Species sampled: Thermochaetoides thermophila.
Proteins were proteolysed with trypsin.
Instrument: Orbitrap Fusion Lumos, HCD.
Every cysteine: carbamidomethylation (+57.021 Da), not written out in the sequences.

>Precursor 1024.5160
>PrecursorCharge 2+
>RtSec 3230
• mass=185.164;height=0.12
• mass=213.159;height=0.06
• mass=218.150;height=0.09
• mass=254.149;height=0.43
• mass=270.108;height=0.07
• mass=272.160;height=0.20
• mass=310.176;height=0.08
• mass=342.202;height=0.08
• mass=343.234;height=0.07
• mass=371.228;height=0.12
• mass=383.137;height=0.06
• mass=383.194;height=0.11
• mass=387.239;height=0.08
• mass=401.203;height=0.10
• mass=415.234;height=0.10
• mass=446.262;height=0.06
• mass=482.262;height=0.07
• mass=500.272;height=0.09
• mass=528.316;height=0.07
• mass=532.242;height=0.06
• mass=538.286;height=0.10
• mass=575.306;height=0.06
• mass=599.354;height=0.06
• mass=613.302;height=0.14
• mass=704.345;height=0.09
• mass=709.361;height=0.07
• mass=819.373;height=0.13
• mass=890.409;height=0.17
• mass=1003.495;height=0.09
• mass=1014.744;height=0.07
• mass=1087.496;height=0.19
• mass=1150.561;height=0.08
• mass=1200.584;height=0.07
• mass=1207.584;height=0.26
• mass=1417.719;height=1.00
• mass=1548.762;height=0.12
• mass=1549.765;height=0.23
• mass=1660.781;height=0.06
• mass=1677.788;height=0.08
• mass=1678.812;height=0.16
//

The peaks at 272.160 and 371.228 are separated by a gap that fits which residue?
Difference 99.068, in line with valine (V) (residue mass 99.068).

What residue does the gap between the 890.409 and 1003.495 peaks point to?
Gap of 113.086 observed, consistent with residue mass 113.084 for leucine or isoleucine (L/I).

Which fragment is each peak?
| m/z | ion |
|---|---|
| 218.150 | y2+ +AK |
| 446.262 | y4+ +DI |
| 575.306 | y5+ +E |
| 704.345 | y6+ +E |
| 819.373 | y7+ +D |
| 890.409 | y8+ +A |
| 1003.495 | y9+ +L |
| 1150.561 | y10+ +F |
| 1207.584 | y11+ +G |
| 1417.719 | y13+ +PL |
| 709.361 | y13++ |
| 1548.762 | y14+ +M |
| 272.160 | b3+ +GTL |
| 371.228 | b4+ +V |
| 500.272 | b5+ +E |
| 1660.781 | y15-NH3+ |
| 254.149 | b3-H2O+ |
| 482.262 | b5-H2O+ |
| 613.302 | b6-H2O+ |
| 343.234 | a4+ |
| 185.164 | internal-LV-CO |
| 213.159 | internal-LV |
| 342.202 | internal-LVE |
| 415.234 | internal-PLGF |
| 528.316 | internal-PLGFL |
| 599.354 | internal-PLGFLA |

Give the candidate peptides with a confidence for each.
GTLVEMPLGFLADEEDIAK
Posterior probability: 0.99
Not ruled out: none

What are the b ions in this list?
b3, b4 and b5.

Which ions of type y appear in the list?
y2, y4, y5, y6, y7, y8, y9, y10, y11, y13 and y14.